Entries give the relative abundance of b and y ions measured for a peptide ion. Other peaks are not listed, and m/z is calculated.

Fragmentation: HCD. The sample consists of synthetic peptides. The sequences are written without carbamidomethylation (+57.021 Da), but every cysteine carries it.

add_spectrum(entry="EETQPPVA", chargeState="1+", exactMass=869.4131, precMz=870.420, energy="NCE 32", mzs=np.array([189.1234, 259.0925, 286.1761, 383.2289]), intensities=np.array([1, 3, 13, 100]), ann=["y2", "b2", "y3", "y4"])

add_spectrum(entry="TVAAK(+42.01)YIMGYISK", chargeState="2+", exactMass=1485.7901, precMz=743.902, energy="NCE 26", mzs=np.array([147.1128, 201.1234, 234.1448, 272.1605, 343.1976, 347.2289, 510.2922, 513.3031, 567.3137, 572.8072, 608.3257, 643.8443, 676.3665, 693.3785, 698.3542, 789.4505, 811.4382, 920.4910, 974.5016, 977.5125, 1140.5758, 1144.6071, 1215.6442, 1253.6599, 1286.6813]), intensities=np.array([5, 48, 22, 32, 12, 12, 8, 10, 29, 22, 9, 26, 6, 2, 39, 4, 45, 3, 100, 2, 4, 37, 41, 1, 69]), ann=["y1", "b2", "y2", "b3", "b4", "y3", "y4", "b5", "y5", "y9(2+)", "y10(2+)", "y11(2+)", "b6", "y12(2+)", "y6", "b7", "y7", "b8", "y8", "b9", "b10", "y9", "y10", "b11", "y11"])

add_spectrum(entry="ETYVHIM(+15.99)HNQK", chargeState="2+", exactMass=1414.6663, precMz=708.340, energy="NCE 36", mzs=np.array([147.1128, 231.0975, 275.1714, 372.1898, 389.2143, 394.1609, 462.2294, 493.2293, 511.7636, 526.2732, 630.2882, 673.3086, 743.3723, 786.3927, 890.4077, 923.4516, 1022.5200]), intensities=np.array([49, 100, 38, 38, 97, 89, 49, 35, 16, 95, 76, 59, 35, 43, 30, 76, 30]), ann=["y1", "b2", "y2", "b6(2+)", "y3", "b3", "y7(2+)", "b4", "y8(2+)", "y4", "b5", "y5", "b6", "y6", "b7", "y7", "y8"])

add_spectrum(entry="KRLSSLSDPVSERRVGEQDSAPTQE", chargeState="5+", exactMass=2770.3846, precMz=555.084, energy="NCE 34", mzs=np.array([148.0604, 276.1190, 285.2033, 286.6794, 343.2214, 377.1667, 386.7374, 444.2509, 474.2195, 485.3195, 492.7773, 572.3515, 633.0132, 675.6994, 685.4355, 696.3260, 714.0417, 743.0524, 766.7314, 832.7649, 887.4945]), intensities=np.array([81, 13, 3, 3, 10, 1, 4, 31, 3, 2, 2, 6, 3, 3, 4, 2, 41, 56, 100, 6, 30]), ann=["y1", "y2", "b2", "b5(2+)", "b6(2+)", "y3", "b7(2+)", "b8(2+)", "y4", "b4", "b9(2+)", "b5", "b17(3+)", "b18(3+)", "b6", "y19(3+)", "b19(3+)", "b20(3+)", "b21(3+)", "b23(3+)", "b8"])

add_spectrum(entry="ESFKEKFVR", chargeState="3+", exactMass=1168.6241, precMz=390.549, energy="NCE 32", mzs=np.array([175.1190, 211.1315, 217.0819, 274.1874, 275.1790, 339.7003, 403.7478, 421.2558, 477.2820, 492.2453, 520.7980, 549.3508, 678.3933, 806.4883]), intensities=np.array([46, 10, 1, 67, 9, 3, 41, 100, 19, 3, 13, 22, 29, 7]), ann=["y1", "y3(2+)", "b2", "y2", "y4(2+)", "y5(2+)", "y6(2+)", "y3", "y7(2+)", "b4", "y8(2+)", "y4", "y5", "y6"])

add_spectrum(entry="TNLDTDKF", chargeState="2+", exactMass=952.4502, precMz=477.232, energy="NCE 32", mzs=np.array([166.0863, 216.0979, 294.1812, 409.2082, 444.2089, 510.2558, 625.2828, 738.3668, 852.4098]), intensities=np.array([74, 100, 56, 13, 5, 41, 47, 51, 15]), ann=["y1", "b2", "y2", "y3", "b4", "y4", "y5", "y6", "y7"])

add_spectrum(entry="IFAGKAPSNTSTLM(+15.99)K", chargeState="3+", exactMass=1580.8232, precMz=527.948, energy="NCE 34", mzs=np.array([147.1128, 261.1598, 294.1482, 332.1969, 407.2323, 494.2665, 497.7473, 508.2799, 533.2659, 588.3504, 595.3120, 597.3134, 625.8241, 661.3427, 696.3597, 734.8768, 810.4026, 886.4781, 897.4346, 994.4874, 1065.5245, 1175.6055, 1193.6195, 1250.6409]), intensities=np.array([9, 34, 23, 3, 10, 1, 13, 10, 6, 3, 14, 10, 17, 31, 9, 16, 7, 2, 10, 100, 32, 2, 1, 2]), ann=["y1", "b2", "y2", "b3", "y3", "b10(2+)", "y9(2+)", "y4", "y10(2+)", "b6", "y5", "y11(2+)", "y12(2+)", "y13(2+)", "y6", "y14(2+)", "y7", "b9", "y8", "y9", "y10", "b12", "y11", "y12"])

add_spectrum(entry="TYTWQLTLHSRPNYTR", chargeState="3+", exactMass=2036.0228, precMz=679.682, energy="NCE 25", mzs=np.array([265.1183, 366.1660, 403.7170, 447.2330, 515.7625, 572.3045, 622.8284, 650.3256, 679.3704, 694.3595, 743.3997, 836.4393, 886.9632, 968.4948]), intensities=np.array([23, 10, 1, 4, 7, 7, 18, 2, 90, 2, 48, 48, 100, 1]), ann=["b2", "b3", "y6(2+)", "y7(2+)", "y8(2+)", "y9(2+)", "y10(2+)", "y5", "y11(2+)", "b11(2+)", "y12(2+)", "y13(2+)", "y14(2+)", "y15(2+)"])

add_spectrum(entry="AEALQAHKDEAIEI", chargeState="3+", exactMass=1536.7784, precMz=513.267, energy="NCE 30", mzs=np.array([132.1019, 201.0870, 261.1445, 272.1241, 374.2286, 385.2082, 425.2325, 482.7460, 547.2673, 577.2960, 582.7858, 584.3038, 633.8381, 639.3279, 669.3566, 703.8492, 721.3628, 733.8779, 849.4577, 954.4891, 964.4847, 1025.5262, 1093.5272, 1164.5643]), intensities=np.array([84, 100, 15, 55, 2, 13, 1, 27, 27, 2, 58, 2, 5, 21, 23, 15, 3, 5, 2, 2, 20, 3, 7, 11]), ann=["y1", "b2", "y2", "b3", "y3", "b4", "b8(2+)", "b9(2+)", "b10(2+)", "y10(2+)", "b11(2+)", "b6", "y11(2+)", "b12(2+)", "y12(2+)", "b13(2+)", "b7", "y13(2+)", "b8", "y8", "b9", "y9", "b10", "b11"])

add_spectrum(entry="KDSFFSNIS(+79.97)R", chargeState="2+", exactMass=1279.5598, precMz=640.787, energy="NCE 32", mzs=np.array([175.1190, 244.1292, 313.1526, 331.1612, 478.2296, 625.2980, 712.3301, 803.3447, 826.3730, 939.4570, 1152.4722]), intensities=np.array([7, 25, 4, 9, 8, 6, 2, 3, 2, 100, 3]), ann=["y1", "b2", "b5(2+)", "b3", "b4", "b5", "b6", "y6", "b7", "b8", "y9"])

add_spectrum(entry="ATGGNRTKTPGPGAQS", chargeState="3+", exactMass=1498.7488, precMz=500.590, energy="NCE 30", mzs=np.array([106.0499, 173.0921, 234.1084, 444.2383, 459.2198, 521.2755, 598.3126, 607.3178, 613.2940, 633.8311, 635.8286, 664.3393, 697.8604, 714.3417, 714.8631]), intensities=np.array([20, 29, 8, 4, 4, 4, 20, 6, 8, 28, 5, 100, 29, 4, 21]), ann=["y1", "b2", "y2", "b9(2+)", "y5", "b11(2+)", "b13(2+)", "y12(2+)", "y7", "b14(2+)", "y13(2+)", "y14(2+)", "b15(2+)", "y8", "y15(2+)"])

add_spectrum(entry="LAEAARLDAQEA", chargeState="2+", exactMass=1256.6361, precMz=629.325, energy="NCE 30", mzs=np.array([185.1284, 219.0975, 314.1711, 385.2082, 420.7323, 456.2453, 520.2802, 612.3464, 725.4304, 840.4574, 873.4424, 911.4945, 944.4796, 1039.5531, 1073.5222, 1144.5593]), intensities=np.array([91, 14, 23, 21, 9, 16, 14, 21, 15, 43, 36, 64, 39, 100, 55, 17]), ann=["b2", "y2", "b3", "b4", "b8(2+)", "b5", "b10(2+)", "b6", "b7", "b8", "y8", "b9", "y9", "b10", "y10", "y11"])